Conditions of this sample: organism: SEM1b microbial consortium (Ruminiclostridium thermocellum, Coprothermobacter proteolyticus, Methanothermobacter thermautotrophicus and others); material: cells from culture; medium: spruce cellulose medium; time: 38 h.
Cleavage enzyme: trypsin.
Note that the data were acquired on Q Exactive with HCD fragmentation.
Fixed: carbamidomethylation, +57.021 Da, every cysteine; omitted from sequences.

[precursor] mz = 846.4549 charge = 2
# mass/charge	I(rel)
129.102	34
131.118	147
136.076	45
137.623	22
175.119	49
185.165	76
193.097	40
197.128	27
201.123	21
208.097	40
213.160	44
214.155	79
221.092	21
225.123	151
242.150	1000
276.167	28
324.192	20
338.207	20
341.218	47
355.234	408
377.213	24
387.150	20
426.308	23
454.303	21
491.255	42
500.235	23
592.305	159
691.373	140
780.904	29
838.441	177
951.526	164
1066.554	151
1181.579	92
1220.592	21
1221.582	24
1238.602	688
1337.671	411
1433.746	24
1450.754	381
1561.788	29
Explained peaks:
| m/z | ion |
|---|---|
| 175.119 | y1 +R |
| 276.167 | y2 +T |
| 377.213 | y3 +T |
| 491.255 | y4 +N |
| 592.305 | y5 +T |
| 691.373 | y6 +V |
| 838.441 | y7 +F |
| 951.526 | y8 +L |
| 1066.554 | y9 +D |
| 1181.579 | y10 +D |
| 1238.602 | y11 +G |
| 1337.671 | y12 +V |
| 1450.754 | y13 +L |
| 242.150 | b2 +IQ |
| 355.234 | b3 +L |
| 454.303 | b4 +V |
| 1220.592 | y11-18 |
| 1221.582 | y11-17 |
| 1561.788 | y14-17 |
| 780.904 | y14-18^2 |
| 225.123 | b2-17 |
| 338.207 | b3-17 |
| 214.155 | a2 |
| 426.308 | a4 |
| 185.165 | internal-LV-28 |
| 201.123 | internal-VT |
| 213.160 | internal-LV |
| 341.218 | internal-QLV |
| 387.150 | internal-VGDD |
Putative peptide: IQLVGDDLFVTNTTR (confidence 99%)
Modified residues: none | Molecular formula: C74H122N20O25 | Error: +3.7 ppm | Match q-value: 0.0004 | Source protein: Enolase (eno, A3DBQ5) | Position in protein: 311-325 | Measured neutral mass: 1690.895 Da | Order not shown by the fragments: I1-Q2